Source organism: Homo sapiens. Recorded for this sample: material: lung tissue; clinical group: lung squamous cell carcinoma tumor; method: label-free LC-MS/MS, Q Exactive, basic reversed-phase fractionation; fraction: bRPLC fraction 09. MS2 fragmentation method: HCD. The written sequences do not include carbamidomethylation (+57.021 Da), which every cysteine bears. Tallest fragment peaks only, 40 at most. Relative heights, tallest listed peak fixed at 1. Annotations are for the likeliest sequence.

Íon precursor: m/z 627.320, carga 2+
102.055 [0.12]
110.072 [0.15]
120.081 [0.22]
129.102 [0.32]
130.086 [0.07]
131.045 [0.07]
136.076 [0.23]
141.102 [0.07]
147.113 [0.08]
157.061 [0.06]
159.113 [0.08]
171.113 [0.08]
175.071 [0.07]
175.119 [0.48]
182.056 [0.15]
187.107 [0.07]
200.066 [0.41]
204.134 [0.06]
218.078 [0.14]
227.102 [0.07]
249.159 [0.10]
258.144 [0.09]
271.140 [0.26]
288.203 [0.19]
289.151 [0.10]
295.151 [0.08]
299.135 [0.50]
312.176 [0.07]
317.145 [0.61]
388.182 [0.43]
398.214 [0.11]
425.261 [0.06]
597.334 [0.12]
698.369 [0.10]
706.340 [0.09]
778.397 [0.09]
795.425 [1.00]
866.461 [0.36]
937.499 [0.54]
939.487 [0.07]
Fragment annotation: 175.119 = y1 | 312.176 = y2 | 425.261 = y3 | 698.369 = y5 | 795.425 = y6 | 398.214 = y6^2+ | 866.461 = y7 | 937.499 = y8 | 131.045 = b1 | 218.078 = b2 | 317.145 = b3 | 388.182 = b4 | 295.151 = y2-NH3 | 778.397 = y6-NH3 | 200.066 = b2-H2O | 299.135 = b3-H2O | 289.151 = a3 | 159.113 = int(SV-CO) | 171.113 = int(VA) | 187.107 = int(SV) | 258.144 = int(SVA) | 110.072 = imm(H)
Hits: {"(+43.01)-SSVAAPSWLHR": 0.90}
Theoretical neutral mass: 1252.6313 Da | Explained intensity: 71% | Cleavages seen: 9 of 10 | Organism: Homo sapiens | Measured neutral mass: 1252.625 Da | Residues the ladder does not order: S7-W8